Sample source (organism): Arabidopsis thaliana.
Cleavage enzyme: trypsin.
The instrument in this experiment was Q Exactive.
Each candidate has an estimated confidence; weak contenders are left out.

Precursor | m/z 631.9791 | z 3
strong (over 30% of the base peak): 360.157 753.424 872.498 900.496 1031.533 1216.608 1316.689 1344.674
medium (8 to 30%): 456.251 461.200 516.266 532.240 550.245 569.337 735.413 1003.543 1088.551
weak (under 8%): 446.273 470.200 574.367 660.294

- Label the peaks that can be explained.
  550.245 y5, 456.251 b4, 569.337 b5 +L, 753.424 b7 +PS, 900.496 b8 +F, 1031.533 b9 +M, 516.266 b9^2, 1088.551 b10 +G, 1216.608 b11 +Q, 1344.674 b12 +Q, 532.240 y5-18, 660.294 y6-18, 735.413 b7-18, 872.498 a8, 461.200 internal-PFDT

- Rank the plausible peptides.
  DALRLPSFMGQQPFDTA
Match probability: 99%
Other contenders: none

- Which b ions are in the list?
  b4, b5, b7, b8, b9, b10, b11 and b12.

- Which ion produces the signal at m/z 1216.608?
  m/z 1216.608 is labelled b11, which refers to the first 11 residues (DALRLPSFMGQ), charge 1+.